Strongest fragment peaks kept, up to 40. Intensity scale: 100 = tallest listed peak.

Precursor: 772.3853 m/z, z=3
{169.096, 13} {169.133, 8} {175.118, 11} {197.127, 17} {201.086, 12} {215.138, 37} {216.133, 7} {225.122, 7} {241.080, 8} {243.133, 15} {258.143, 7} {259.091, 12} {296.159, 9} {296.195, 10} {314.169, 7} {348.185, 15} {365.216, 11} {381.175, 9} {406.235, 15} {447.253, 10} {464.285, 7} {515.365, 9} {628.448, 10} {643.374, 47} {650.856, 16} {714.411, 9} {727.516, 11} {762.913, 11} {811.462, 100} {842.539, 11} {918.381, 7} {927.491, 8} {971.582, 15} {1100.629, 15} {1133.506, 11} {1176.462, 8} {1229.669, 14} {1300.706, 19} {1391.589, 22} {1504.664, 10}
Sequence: KSPPADTFSSDEELPAPVVSNK
Probability: 0.90
Chemical formula: C101H159N25O37; Calculated monoisotopic mass: 2314.1329 Da; Precursor mass error: +0.5 ppm; Intensity explained: 68%; Backbone bonds with an ion: 8 of 21; Organism: Sparus aurata; Order not shown by the fragments: K1-S2, P3-D11, P17-V18, S20-K22
Assignments: 169.096 (int(PA)), 169.133 (int(PV-CO)), 197.127 (int(PV)), 215.138 (int(EL-CO)), 216.133 (b2), 225.122 (int(EL-H2O)), 241.080 (int(EE-H2O)), 243.133 (int(EL)), 259.091 (int(EE)), 296.159 (b3-NH3), 296.195 (int(PVV)), 348.185 (y3), 365.216 (int(PAPV)), 381.175 (int(PPAD)), 406.235 (y8²⁺), 447.253 (y4), 464.285 (int(PAPVV)), 643.374 (y6), 714.411 (y7), 811.462 (y8), 1133.506 (b11), 1391.589 (b13), 1504.664 (b14)

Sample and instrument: The specimen is from Sparus aurata. Sample details: material: skin mucus; treatment: hypoxia. Cleavage enzyme: trypsin. Spectra from Q Exactive.